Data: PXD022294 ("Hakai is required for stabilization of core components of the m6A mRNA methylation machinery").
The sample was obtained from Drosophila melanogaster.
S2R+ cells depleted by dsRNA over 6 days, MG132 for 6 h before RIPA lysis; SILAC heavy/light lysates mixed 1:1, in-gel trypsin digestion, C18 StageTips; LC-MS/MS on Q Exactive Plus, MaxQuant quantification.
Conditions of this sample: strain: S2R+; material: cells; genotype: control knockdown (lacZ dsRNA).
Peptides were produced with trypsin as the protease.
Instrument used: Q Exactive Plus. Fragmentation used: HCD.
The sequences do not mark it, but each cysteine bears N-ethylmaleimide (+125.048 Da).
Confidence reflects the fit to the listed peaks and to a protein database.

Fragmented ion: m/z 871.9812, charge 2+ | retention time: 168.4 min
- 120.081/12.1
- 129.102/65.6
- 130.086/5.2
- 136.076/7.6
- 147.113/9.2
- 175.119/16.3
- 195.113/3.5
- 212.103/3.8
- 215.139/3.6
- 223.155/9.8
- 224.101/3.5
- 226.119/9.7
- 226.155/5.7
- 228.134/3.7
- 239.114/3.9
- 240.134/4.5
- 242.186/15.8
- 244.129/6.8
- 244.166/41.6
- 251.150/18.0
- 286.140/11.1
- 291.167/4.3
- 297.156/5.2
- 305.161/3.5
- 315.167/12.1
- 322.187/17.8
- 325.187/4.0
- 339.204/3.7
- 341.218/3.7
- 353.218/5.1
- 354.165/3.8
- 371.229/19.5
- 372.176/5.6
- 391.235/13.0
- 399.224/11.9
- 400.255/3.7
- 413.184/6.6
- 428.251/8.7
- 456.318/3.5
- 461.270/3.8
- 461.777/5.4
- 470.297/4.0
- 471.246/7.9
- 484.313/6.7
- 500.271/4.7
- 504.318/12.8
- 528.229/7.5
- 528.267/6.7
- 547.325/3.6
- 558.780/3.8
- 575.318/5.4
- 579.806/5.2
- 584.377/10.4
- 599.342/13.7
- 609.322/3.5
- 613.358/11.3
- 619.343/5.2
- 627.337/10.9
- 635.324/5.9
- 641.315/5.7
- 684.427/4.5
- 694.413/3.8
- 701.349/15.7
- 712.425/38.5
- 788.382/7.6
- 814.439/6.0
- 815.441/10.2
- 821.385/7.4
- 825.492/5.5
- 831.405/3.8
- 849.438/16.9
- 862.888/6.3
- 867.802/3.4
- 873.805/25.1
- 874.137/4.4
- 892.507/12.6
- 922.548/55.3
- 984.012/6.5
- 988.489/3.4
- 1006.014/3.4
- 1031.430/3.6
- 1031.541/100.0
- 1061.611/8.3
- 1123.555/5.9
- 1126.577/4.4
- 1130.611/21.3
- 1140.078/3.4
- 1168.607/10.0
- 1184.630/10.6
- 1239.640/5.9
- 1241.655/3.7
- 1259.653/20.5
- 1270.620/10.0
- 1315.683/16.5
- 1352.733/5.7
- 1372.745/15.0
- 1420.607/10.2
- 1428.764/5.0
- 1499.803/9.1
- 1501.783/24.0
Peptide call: IKELEVPESVDIFPK, probability 99%
Modifications: none | Chemical formula: C81H131N17O25 | Calculated mass: 1741.9502 Da | Matched intensity: 49% | Bonds covered: 11 of 14 | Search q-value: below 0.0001 | From protein: Protein unc-13 homolog 4B (stac, Q9VBY8) | Residues: 484-498 | Order not shown by the fragments: P7-V10
Peak labels: imm F (120.08), y1-H2O (129.10), y1-NH3 (130.09), y1 (147.11), y2-H2O (226.16), b2 (242.19), y2 (244.17), b3-H2O (353.22), internal ELE-H2O (354.17), b3 (371.23), internal ELE (372.18), y3 (391.24), a4 (456.32), internal ELEV (471.25), b4 (484.31), internal KELE (500.27), y4 (504.32), internal PESVD (528.23), b5 (613.36), y5 (619.34), internal PESVDI (641.32), a6 (684.43), b6-H2O (694.41), b6 (712.43), y14++ (815.44), y9 (1031.54), y10 (1130.61), b11 (1239.64), y11 (1259.65), b12 (1352.73), y12 (1372.75), b13 (1499.80), y13 (1501.78)